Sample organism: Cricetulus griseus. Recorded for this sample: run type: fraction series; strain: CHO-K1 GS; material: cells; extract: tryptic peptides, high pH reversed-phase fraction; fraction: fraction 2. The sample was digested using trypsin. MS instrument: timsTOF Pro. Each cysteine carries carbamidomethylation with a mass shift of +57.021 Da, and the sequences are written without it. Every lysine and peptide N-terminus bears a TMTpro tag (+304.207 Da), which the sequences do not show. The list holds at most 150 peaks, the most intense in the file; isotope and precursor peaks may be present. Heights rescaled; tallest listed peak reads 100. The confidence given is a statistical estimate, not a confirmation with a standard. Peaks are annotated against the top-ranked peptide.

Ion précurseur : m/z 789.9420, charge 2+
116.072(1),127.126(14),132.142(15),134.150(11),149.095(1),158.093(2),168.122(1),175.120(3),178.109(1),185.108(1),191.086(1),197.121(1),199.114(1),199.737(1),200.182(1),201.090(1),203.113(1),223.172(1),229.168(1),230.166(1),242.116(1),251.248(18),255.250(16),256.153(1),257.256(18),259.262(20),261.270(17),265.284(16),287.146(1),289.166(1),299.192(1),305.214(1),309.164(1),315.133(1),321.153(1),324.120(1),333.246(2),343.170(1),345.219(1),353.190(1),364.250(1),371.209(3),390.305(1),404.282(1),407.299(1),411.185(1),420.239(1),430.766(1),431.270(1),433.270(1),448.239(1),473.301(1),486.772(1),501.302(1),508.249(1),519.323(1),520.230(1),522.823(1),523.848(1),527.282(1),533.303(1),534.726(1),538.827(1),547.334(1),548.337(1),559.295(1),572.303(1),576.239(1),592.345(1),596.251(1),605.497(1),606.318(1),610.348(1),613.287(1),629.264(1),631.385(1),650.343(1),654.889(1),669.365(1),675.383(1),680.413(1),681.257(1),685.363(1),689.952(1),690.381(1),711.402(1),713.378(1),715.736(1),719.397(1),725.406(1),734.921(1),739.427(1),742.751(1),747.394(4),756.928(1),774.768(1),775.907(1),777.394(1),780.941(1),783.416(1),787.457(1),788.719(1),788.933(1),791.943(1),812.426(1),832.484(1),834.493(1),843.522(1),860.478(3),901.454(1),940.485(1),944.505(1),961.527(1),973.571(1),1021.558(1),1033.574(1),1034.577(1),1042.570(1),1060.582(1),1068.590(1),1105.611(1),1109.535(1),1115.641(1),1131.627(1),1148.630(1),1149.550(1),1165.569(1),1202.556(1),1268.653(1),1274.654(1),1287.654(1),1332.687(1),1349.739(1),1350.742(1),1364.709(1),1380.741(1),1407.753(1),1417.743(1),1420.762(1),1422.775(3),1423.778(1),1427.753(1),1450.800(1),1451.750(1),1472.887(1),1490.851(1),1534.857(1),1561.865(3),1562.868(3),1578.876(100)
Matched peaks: 175.120: y1 | 606.318: y6 | 719.397: y7 | 832.484: y8 | 961.527: y9 | 433.270: b1 | 747.394: b4 | 860.478: b5 | 973.571: b6 | 1060.582: b7 | 1131.627: b8 | 158.093: y1-NH3 | 944.505: y9-NH3 | 1042.570: b7-H2O | 519.323: a2 | 780.941: precursor-H2O^2 | 1578.876: precursor | 305.214: cleaved tag | 127.126: reporter | 132.142: reporter | 134.150: reporter
Matches:
1) QNAEIISATATR	0.90
Monoisotopic mass: 1577.8698 Da; Precursor mass error: -0.2 ppm; Matched intensity: 47%; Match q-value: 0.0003; Neutral mass: 1577.869 Da